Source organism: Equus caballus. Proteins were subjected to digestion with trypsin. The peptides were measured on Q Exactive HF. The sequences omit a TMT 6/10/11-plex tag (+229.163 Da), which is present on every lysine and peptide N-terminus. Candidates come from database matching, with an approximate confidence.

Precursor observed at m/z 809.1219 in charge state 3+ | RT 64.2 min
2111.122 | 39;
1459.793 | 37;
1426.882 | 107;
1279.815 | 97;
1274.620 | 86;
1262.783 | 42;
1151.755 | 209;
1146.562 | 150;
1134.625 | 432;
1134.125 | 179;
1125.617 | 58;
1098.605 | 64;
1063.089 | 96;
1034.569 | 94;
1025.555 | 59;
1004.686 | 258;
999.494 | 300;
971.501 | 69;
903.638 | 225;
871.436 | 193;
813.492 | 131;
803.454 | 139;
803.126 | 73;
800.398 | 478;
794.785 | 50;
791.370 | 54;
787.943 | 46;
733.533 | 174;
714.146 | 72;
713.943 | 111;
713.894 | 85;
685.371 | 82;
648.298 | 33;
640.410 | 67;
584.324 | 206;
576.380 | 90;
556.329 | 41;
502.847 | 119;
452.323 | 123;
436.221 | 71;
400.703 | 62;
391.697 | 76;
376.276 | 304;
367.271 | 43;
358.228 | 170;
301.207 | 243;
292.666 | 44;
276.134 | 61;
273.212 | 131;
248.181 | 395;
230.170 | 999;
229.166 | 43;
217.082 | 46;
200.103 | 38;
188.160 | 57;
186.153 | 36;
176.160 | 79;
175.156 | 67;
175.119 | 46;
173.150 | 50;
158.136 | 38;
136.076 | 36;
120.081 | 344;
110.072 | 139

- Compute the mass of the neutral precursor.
  With 1.00728 as the proton mass, (m/z − 1.00728) × 3 = 2424.344 Da.

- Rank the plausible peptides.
  AGPETDAQFQFTGIKK 99%

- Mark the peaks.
  230.170 cleaved tag
800.398 b6
120.081 imm(F)
376.276 y1
999.494 b8
1004.686 y5
301.207 b1
903.638 y4
1151.755 y6
584.324 b4
871.436 b7
733.533 y2
358.228 b2
1146.562 b9
803.454 precursor-NH3+++
273.212 a1
813.492 y10++
452.323 y4++
502.847 y5++
713.943 y8++
1426.882 y8
1279.815 y7
1063.089 y15++
1034.569 y14++
576.380 y6++
1274.620 b10
685.371 b5
803.126 precursor-H2O+++
971.501 a8
640.410 y7++
276.134 internal QF
1025.555 b15++
217.082 internal TD
367.271 y2++
1262.783 y7-NH3
556.329 a4
200.103 internal AQ

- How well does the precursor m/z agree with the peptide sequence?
  By calculation the m/z is 809.1280, which means an error of -7.5 ppm.

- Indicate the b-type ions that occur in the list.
  b1, b2, b4, b5, b6, b7, b8, b9, b10 and b15.

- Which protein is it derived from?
  ATP synthase membrane subunit k (A0A9L0SKE8), residues 91 to 106 (shared; other genes: 2).